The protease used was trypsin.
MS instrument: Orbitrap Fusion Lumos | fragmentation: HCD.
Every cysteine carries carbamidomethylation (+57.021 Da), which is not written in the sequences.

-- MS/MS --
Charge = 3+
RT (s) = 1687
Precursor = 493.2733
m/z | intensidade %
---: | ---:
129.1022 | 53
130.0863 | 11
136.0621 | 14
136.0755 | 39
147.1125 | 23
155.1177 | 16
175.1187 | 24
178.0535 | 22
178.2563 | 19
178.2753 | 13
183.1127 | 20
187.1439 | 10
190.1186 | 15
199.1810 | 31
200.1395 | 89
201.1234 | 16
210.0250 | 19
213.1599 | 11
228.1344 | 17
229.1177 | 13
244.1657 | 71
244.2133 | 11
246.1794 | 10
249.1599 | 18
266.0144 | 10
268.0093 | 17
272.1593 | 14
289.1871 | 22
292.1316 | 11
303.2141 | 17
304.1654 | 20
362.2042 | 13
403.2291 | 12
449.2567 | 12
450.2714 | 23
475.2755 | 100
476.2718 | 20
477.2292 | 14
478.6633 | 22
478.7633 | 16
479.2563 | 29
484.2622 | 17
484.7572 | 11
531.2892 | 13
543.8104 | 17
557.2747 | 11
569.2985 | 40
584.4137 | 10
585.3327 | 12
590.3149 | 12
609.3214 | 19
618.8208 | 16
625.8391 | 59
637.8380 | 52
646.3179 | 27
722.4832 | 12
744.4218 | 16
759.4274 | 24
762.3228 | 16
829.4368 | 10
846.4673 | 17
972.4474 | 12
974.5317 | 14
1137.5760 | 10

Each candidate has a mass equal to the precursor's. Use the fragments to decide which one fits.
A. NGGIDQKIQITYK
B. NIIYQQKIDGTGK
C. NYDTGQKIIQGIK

B.

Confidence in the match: 99%
Marked peaks: 129.1022: y1-H2O; 130.0863: y1-NH3; 136.0755: imm Y; 147.1125: y1; 200.1395: a2; 228.1344: b2; 362.2042: y4; 477.2292: y5; 478.7633: y9-H2O 2+; 479.2563: y9-NH3 2+; 569.2985: y10 2+; 590.3149: y6; 625.8391: y11 2+; 637.8380: b11 2+; 829.4368: y8-NH3; 846.4673: y8; 974.5317: y9; 1137.5760: y10